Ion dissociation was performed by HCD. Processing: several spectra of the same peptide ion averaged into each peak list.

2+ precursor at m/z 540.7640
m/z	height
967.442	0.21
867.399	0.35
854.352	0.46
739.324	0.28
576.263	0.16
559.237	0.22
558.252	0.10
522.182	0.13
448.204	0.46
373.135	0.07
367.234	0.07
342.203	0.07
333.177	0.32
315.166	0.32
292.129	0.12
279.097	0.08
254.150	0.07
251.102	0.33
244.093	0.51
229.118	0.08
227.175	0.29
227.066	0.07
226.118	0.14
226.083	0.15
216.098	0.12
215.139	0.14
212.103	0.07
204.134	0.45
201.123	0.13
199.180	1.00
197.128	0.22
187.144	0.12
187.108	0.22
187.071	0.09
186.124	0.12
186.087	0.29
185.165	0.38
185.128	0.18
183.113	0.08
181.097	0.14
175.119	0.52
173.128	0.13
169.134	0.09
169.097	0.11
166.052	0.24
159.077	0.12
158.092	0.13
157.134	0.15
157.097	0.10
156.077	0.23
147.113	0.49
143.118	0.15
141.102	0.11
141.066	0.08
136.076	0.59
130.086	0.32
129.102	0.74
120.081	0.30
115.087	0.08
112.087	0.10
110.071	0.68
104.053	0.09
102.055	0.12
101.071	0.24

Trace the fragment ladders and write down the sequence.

The uncharged mass of the precursor at m/z 540.7640 (2+) is 1079.513 Da.

The y ions, taken from the C-terminus, build up from water plus a proton (19.018):
y1 147.113: +128.095 = K
y2 204.134: +57.021 = G
y3 333.177: +129.043 = E
y4 448.204: +115.027 = D
y5 576.263: +128.059 = Q
y6 739.324: +163.061 = Y
y7 854.352: +115.028 = D
y8 967.442: +113.090 = L/I
Last y -> MH+ (whole peptide): 113.08 = L/I

Start at 1.007 (a proton) and follow the b series from the N-terminus:
b2 227.175: +226.168 = possibly L/I + L/I
b3 342.203: +115.028 = D

Result: ILDYQDEGK, 1079.514 Da (calculated). Note that the steps do not separate L from I.

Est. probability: 99%
What each peak is: 101.071 (immonium Q), 102.055 (immonium E), 129.102 (y1-H2O), 130.086 (y1-NH3), 136.076 (immonium Y), 147.113 (y1), 159.077 (EG-CO internal), 186.124 (y2-H2O), 187.071 (EG internal), 187.108 (y2-NH3), 199.180 (a2), 201.123 (LD-CO internal), 204.134 (y2), 216.098 (QD-CO internal), 227.175 (b2), 229.118 (LD internal), 244.093 (QD internal), 251.102 (DY-CO internal), 279.097 (DY internal), 292.129 (YQ internal), 315.166 (y3-H2O), 333.177 (y3), 342.203 (b3), 373.135 (QDE internal), 448.204 (y4), 522.182 (DYQD internal), 558.252 (y5-H2O), 559.237 (y5-NH3), 576.263 (y5), 739.324 (y6), 854.352 (y7), 967.442 (y8)